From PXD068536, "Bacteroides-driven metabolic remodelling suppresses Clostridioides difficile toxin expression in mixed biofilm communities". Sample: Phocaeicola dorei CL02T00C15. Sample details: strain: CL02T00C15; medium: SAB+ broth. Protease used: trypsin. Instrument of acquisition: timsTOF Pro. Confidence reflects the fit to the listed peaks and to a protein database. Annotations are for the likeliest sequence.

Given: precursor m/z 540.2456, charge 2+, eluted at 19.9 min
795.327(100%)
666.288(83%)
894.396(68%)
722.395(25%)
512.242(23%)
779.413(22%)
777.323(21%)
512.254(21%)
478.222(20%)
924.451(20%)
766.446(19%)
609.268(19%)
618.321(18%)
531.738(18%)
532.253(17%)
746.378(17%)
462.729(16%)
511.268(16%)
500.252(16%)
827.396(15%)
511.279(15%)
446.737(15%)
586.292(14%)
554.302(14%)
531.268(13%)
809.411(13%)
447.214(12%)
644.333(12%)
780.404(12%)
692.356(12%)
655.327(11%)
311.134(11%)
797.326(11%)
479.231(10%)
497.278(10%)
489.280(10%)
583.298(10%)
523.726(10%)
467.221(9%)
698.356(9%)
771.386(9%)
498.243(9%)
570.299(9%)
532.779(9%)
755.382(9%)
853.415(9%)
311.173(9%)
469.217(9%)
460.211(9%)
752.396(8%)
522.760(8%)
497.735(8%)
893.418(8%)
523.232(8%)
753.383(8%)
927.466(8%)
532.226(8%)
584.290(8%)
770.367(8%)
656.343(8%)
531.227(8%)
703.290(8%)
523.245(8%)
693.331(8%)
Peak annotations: 460.211 (y4-H2O); 478.222 (y4); 531.227 (prec-H2O^2+); 531.738 (prec-NH3^2+); 609.268 (y5); 666.288 (y6); 777.323 (y7-H2O); 795.327 (y7); 894.396 (y8)
Possible identities: {"GQVEGMESSR": "99%"}
Chemical formula: C41H70N14O18S; Intensity explained: 34%; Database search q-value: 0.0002; Protein match: Elongation factor G (fusA, A0A5C6KWV3); Taxon: Phocaeicola dorei